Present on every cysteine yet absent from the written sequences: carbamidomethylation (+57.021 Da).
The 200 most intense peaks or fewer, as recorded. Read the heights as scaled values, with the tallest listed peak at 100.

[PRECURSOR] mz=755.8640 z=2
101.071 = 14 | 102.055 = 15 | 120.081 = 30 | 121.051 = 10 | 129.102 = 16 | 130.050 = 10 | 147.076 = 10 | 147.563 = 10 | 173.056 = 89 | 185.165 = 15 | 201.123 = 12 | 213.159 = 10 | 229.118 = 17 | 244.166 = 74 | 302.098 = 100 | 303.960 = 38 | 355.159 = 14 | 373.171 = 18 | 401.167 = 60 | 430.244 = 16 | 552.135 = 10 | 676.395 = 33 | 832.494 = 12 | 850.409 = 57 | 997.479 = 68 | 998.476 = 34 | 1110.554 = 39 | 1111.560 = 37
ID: GDEVIFGEFSWPK
Match confidence: secure
Mods: none
Chemical formula: C72H99N15O21
Monoisotopic mass: 1509.7140 Da
Bonds covered: 7 of 12
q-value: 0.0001
Protein match: Parafibromin (Cdc73, Q8JZM7)
Location: 22-34
Protein's organism: Mus musculus
Precursor neutral mass: 1509.713 Da
Labelled peaks:
  102.055 immonium E
  120.081 immonium F
  129.102 y1-H2O
  173.056 b2
  185.165 VI-CO internal
  201.123 EV-CO internal
  213.159 VI internal
  229.118 EV internal
  244.166 y2
  302.098 b3
  373.171 a4
  401.167 b4
  430.244 y3
  850.409 y7
  997.479 y8
  998.476 y8 M+1
  1110.554 y9
  1111.560 y9 M+1

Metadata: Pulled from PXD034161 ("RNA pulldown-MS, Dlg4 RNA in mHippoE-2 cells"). Sample origin: Mus musculus. Conditions of this sample: strain: mHippoE-2; material: hippocampal cell line lysate; extract: RNA pulldown, streptavidin-agarose, biotin elution. The protein sample was treated with trypsin for digestion. Acquisition was done on Q Exactive HF.